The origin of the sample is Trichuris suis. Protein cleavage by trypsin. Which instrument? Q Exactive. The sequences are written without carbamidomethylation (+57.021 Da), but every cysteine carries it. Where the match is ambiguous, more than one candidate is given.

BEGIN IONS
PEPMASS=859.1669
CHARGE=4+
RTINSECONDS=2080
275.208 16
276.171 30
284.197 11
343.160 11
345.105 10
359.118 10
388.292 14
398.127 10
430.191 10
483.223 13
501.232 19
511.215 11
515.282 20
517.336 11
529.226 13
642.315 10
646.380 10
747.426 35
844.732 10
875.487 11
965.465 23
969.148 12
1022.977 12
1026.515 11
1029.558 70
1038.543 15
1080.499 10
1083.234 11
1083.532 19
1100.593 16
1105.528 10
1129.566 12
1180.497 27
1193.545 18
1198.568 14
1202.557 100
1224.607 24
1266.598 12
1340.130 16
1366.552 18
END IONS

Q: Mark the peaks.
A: y2 = 275.208; y3 = 388.292; y4 = 517.336; y5 = 646.380; y6 = 747.426; y7 = 875.487; y8 = 1038.543; y10 = 1224.607; y16(2+) = 965.465; y17(2+) = 1022.977; y18(2+) = 1080.499; y20(2+) = 1202.557; y21(2+) = 1266.598; y21(3+) = 844.732; y22(2+) = 1340.130; y24(3+) = 969.148; b4 = 359.118; b6 = 529.226; b7 = 642.315; b20(2+) = 1105.528; b22(2+) = 1198.568; y20-18(2+) = 1193.545; b5-18 = 398.127; b6-18 = 511.215; a6 = 501.232; int. FK = 276.171; int. GII = 284.197; int. GDGI = 343.160; int. DGDG = 345.105

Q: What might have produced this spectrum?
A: ADGDGIILFKPFDDGRETFDGEYQTEELKK (99%)

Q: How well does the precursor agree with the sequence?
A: The error is +0.7 ppm, given a calculated m/z of 859.1663.

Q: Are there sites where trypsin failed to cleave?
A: 2, located after R16 and K29.